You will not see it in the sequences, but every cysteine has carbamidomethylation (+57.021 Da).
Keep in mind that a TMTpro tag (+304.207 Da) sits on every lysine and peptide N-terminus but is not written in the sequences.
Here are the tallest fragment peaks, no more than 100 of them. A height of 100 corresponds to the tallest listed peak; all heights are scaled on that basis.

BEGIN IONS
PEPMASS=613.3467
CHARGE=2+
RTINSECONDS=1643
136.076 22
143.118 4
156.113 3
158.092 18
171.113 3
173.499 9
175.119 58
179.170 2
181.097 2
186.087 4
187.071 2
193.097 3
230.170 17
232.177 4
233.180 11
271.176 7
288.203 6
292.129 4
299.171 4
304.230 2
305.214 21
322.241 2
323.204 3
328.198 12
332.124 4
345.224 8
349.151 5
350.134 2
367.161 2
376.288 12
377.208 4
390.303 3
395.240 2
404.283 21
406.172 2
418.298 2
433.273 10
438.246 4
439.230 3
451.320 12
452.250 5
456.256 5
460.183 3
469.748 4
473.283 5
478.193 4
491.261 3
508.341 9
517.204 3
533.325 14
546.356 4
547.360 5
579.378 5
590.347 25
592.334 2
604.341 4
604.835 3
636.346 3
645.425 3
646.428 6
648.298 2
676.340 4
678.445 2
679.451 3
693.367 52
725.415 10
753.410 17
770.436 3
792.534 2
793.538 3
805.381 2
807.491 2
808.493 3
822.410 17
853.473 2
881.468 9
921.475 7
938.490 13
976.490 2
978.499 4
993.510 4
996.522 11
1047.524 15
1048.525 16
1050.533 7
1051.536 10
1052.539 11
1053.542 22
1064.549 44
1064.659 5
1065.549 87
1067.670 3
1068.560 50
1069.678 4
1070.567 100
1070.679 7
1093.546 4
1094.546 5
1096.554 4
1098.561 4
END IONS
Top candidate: VEGYQGLR (prob. 70%)
Fragment annotation: 175.119 = y1; 693.367 = y6; 590.347 = b3; 136.076 = Imm-Y; 305.214 = tag ion; 404.283 = b1; 158.092 = y1-NH3; 822.410 = y7; 753.410 = b4; 533.325 = b2; 938.490 = b6; 328.198 = y3-NH3; 376.288 = a1; 725.415 = a4; 881.468 = b5; 345.224 = y3; 271.176 = y2-NH3; 288.203 = y2; 349.151 = int. GYQ; 473.283 = y4; 456.256 = y4-NH3; 676.340 = y6-NH3; 299.171 = int. QGL; 478.193 = int. EGYQ; 604.341 = p-H2O²⁺; 332.124 = int. EGY-H2O; 636.346 = y5; 604.835 = p-NH3²⁺; 350.134 = int. EGY; 406.172 = int. GYQG; 805.381 = y7-NH3; 853.473 = a5

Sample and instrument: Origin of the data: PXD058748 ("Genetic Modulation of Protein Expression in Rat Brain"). The origin of the sample is Rattus norvegicus. The digest was prepared with trypsin. Mass spectrometer Orbitrap Fusion, fragmentation HCD.